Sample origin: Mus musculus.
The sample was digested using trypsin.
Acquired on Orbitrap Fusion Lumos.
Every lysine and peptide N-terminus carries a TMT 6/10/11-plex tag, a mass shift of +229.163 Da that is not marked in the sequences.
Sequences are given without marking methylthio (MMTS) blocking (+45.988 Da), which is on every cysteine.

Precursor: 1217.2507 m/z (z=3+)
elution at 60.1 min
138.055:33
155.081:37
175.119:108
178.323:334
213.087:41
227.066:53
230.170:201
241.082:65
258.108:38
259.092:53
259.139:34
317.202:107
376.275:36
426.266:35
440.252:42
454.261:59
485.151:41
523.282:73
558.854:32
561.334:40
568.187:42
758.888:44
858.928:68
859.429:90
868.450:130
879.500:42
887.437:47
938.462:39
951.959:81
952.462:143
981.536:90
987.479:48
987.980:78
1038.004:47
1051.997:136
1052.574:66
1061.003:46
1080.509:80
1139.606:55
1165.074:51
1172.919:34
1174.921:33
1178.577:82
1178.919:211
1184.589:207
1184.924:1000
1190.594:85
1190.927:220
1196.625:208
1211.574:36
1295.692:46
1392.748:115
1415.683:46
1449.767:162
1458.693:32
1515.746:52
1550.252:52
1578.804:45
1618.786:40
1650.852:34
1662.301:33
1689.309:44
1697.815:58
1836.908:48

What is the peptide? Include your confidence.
{"SHS[+79.9663]LSRPGPAEGEAEGEAEGPVGSALGSYATLTR": "fairly high", "SHSLS[+79.9663]RPGPAEGEAEGEAEGPVGSALGSYATLTR": "very low"}
The fragments leave the site open.

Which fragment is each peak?
155.08  internal PG
175.12  y1
230.17  tag ion
258.11  internal AEG
259.14  y2-NH3
317.20  b1
426.27  a2
440.25  b6-H3PO4(2+)
454.26  b2
523.28  b3-H3PO4
561.33  y5
758.89  b13-H3PO4(2+)
858.93  b15-H3PO4(2+)
859.43  b15-H3PO4(2+) isotope
868.45  y8
879.50  b6-H3PO4
887.44  b16-H3PO4(2+)
951.96  b17-H3PO4(2+)
952.46  b17-H3PO4(2+) isotope
981.54  y9
987.48  b18-H3PO4(2+)
987.98  b18-H3PO4(2+) isotope
1052.00  b19-H3PO4(2+)
1052.57  y10
1080.51  b20-H3PO4(2+)
1139.61  y11
1178.58  b22-H3PO4(2+)
1184.59  precursor-H3PO4(3+)
1196.63  y12
1211.57  y25(2+)
1295.69  y13
1392.75  y14
1449.77  y15
1458.69  y30(2+)
1578.80  y16
1689.31  b33-H3PO4(2+)

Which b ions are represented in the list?
b1 and b2.